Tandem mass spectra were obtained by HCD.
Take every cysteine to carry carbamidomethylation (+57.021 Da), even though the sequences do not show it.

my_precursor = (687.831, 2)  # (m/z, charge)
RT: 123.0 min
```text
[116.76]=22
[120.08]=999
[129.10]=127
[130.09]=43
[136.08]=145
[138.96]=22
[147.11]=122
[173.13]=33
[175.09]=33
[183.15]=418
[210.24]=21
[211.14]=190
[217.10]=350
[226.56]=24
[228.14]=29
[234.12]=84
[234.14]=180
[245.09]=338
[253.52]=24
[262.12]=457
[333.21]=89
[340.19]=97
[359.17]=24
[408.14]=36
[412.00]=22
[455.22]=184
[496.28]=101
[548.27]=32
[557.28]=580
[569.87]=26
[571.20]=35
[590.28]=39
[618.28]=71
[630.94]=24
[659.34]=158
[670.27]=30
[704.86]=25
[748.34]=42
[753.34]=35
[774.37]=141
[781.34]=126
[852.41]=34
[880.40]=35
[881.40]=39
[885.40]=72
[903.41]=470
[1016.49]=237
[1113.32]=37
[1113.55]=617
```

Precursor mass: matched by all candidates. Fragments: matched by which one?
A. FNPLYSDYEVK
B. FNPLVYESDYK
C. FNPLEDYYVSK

Answer: C (FNPLEDYYVSK). How many b and y ions does each candidate match? 7 for A, 7 for B and 12 for C.

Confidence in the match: almost certain, 99%
Peak labels: [(120.08, "immonium F"), (129.10, "y(1)-H2O"), (130.09, "y(1)-NH3"), (136.08, "immonium Y"), (147.11, "y(1)"), (183.15, "int. PL-CO"), (211.14, "int. PL"), (234.12, "a(2)"), (234.14, "y(2)"), (245.09, "b(2)-NH3"), (262.12, "b(2)"), (333.21, "y(3)"), (340.19, "int. PLE"), (359.17, "b(3)"), (408.14, "int. EDY"), (455.22, "int. PLED"), (496.28, "y(4)"), (548.27, "y(9)-H2O²⁺"), (557.28, "y(9)²⁺"), (571.20, "int. EDYY"), (618.28, "int. PLEDY"), (659.34, "y(5)"), (774.37, "y(6)"), (781.34, "int. PLEDYY"), (885.40, "y(7)-H2O"), (903.41, "y(7)"), (1016.49, "y(8)"), (1113.55, "y(9)")]